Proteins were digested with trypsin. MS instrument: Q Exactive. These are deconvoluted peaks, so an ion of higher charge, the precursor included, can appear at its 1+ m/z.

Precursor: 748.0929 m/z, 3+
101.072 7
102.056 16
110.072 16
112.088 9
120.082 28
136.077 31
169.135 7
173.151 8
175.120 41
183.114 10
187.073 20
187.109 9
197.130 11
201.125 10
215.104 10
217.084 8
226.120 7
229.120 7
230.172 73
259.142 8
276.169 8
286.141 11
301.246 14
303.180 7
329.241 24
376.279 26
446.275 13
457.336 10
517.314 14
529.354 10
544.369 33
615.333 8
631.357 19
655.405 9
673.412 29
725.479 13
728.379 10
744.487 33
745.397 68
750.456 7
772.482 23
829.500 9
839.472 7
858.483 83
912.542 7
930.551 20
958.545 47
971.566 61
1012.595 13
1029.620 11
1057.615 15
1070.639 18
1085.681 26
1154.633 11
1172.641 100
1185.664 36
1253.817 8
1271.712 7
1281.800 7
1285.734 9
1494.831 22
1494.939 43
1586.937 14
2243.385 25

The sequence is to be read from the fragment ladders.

The uncharged mass of the precursor at m/z 748.0929 (3+) is 2241.257 Da.

y ladder, read from the C-terminal end, beginning with water plus a proton (19.018):
y1 175.120: +156.102 = R
y2 276.169: +101.049 = T
y4 446.275: +170.106 = a gap consistent with A + V, or G + L/I
y5 517.314: +71.039 = A
y6 631.357: +114.043 = N
y7 745.397: +114.040 = N
y8 858.483: +113.086 = L/I
y9 971.566: +113.083 = L/I
y10 1070.639: +99.073 = V
y11 1185.664: +115.025 = D
From the end of the y ladder to the whole peptide (MH+): 1056.60 = a stretch that the mass alone does not identify

b series, read from the N-terminus, beginning at a proton (1.007):
b2 457.336: +456.329 = a gap consistent with K(+229.16) + V
b3 544.369: +87.033 = S
b4 673.412: +129.043 = E
b5 772.482: +99.070 = V
b6 829.500: +57.018 = G
b7 958.545: +129.045 = E
b8 1057.615: +99.070 = V
b9 1172.641: +115.026 = D
b10 1271.712: +99.071 = V

What the steps support is [gap 456.329]SEVGEVDVLLNNA[gap 170.106]TR; they leave the rest open. L stands for leucine or isoleucine, which have the same mass.

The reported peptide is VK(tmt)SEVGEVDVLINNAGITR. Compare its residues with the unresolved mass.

456.329 Da is VK(tmt), whose residues add up to 456.326.
170.106 Da is GI, whose residues add up to 170.106.
The whole peptide comes to 2241.253 Da, against 2241.257 measured.

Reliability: 0.99
Peak identities:
mz,ion
102.056,imm(E)
112.088,imm(R-NH3)
175.120,y1
187.073,int(GE)
187.109,int(VD-CO)
201.125,int(EV-CO)
215.104,int(VD)
217.084,int(SE)
229.120,int(EV)
230.172,tag ion
259.142,y2-NH3
276.169,y2
286.141,int(EVG)
446.275,y4
457.336,b2
517.314,y5
544.369,b3
631.357,y6
655.405,b4-H2O
673.412,b4
728.379,y7-NH3
744.487,a5
745.397,y7
772.482,b5
829.500,b6
858.483,y8
930.551,a7
958.545,b7
971.566,y9
1029.620,a8
1057.615,b8
1070.639,y10
1154.633,b9-H2O
1172.641,b9
1185.664,y11
1271.712,b10